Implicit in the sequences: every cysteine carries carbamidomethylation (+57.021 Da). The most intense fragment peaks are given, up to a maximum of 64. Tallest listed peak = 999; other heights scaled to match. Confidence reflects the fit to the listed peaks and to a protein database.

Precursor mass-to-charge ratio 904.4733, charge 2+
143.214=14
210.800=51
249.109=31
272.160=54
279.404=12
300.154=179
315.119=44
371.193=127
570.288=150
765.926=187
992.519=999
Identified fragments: 992.519 is y9, 300.154 is b3, 371.193 is b4, 570.288 is b6, 272.160 is a3
First choice: (fo)-GTIAQAFVPIVCGTAFK 0.40 or none of these 0.60
Precursor neutral mass: 1806.932 Da

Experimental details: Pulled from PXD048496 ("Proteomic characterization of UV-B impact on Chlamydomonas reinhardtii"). Organism(s): Chlamydomonas reinhardtii. The sample: material: cells, membrane-enriched pellet; treatment: control (UV-B blocked); time: 16 h; medium: High Salt Medium. For digestion, trypsin was used. Instrument used: Q Exactive HF.